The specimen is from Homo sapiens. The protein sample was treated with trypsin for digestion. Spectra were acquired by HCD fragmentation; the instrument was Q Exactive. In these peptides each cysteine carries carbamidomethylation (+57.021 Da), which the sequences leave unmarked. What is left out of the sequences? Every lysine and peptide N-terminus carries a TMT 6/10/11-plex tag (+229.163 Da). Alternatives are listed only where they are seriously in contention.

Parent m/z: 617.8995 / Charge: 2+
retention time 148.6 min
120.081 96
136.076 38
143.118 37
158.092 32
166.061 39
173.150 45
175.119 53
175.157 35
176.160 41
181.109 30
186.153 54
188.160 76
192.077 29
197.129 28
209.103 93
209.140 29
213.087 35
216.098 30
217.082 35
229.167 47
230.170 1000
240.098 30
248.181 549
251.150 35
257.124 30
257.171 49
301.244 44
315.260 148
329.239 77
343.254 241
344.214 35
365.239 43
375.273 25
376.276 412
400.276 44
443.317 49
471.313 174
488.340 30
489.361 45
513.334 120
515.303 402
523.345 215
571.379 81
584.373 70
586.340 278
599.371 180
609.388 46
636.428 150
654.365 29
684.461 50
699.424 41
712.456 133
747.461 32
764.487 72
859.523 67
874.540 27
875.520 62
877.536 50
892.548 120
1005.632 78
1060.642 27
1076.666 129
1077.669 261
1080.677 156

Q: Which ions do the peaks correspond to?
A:
376.276 → y1
489.361 → y2
636.428 → y3
764.487 → y4
892.548 → y6
343.254 → b1
400.276 → b2
471.313 → b3
599.371 → b4
859.523 → b6
747.461 → y4-NH3
875.520 → y6-NH3
315.260 → a1
443.317 → a3
571.379 → a4
609.388 → precursor-NH3^2
257.124 → internal GAQ
120.081 → immonium F
230.170 → whole tag

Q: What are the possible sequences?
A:
#1 LGAQFLK | 98%

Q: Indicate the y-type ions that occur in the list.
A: y1, y2, y3, y4 and y6.

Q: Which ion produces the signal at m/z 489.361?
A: That's y2 at m/z 489.361, in other words the last 2 residues (LK), charge 1+.

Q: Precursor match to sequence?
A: Theory gives m/z 617.8998; the error is then -0.5 ppm.

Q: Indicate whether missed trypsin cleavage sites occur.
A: There are none.